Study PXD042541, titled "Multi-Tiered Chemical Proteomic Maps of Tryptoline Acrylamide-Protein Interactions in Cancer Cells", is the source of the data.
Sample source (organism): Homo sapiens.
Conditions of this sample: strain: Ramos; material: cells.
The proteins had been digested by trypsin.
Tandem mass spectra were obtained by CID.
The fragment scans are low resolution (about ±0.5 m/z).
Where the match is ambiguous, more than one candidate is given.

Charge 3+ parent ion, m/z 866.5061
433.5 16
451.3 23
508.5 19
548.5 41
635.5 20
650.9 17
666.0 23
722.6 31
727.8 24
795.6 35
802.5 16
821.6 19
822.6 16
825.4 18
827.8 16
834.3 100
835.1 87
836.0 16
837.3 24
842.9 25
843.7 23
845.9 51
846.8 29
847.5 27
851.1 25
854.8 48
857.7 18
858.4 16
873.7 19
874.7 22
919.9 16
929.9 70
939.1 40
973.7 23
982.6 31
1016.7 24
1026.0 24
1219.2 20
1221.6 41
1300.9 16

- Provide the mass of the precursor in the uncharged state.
  That works out to 2596.496 Da: (m/z − 1.00728) × 3.

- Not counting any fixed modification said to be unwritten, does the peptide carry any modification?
  Yes. What should be reported: a TMTpro tag on the N-terminus, a TMTpro tag on K1 and a TMTpro tag on K17.

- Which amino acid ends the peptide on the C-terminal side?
  K (lysine).

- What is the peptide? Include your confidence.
  [TMTpro]-K[TMTpro]APAGPSLEETSVSSPK[TMTpro] [99%]

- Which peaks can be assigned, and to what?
  433.5 (y1-H2O), 451.3 (y1), 548.5 (y2), 635.5 (y3), 666.0 (b8^2), 722.6 (y4), 802.5 (y13-H2O^2), 821.6 (y5), 845.9 (b11^2), 929.9 (b13-H2O^2), 1016.7 (b5-NH3 or b15-H2O^2), 1026.0 (b15^2)

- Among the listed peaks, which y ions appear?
  y1, y2, y3, y4 and y5.

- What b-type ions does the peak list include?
  b8, b11 and b15.

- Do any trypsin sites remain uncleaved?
  1 skipped, after K1.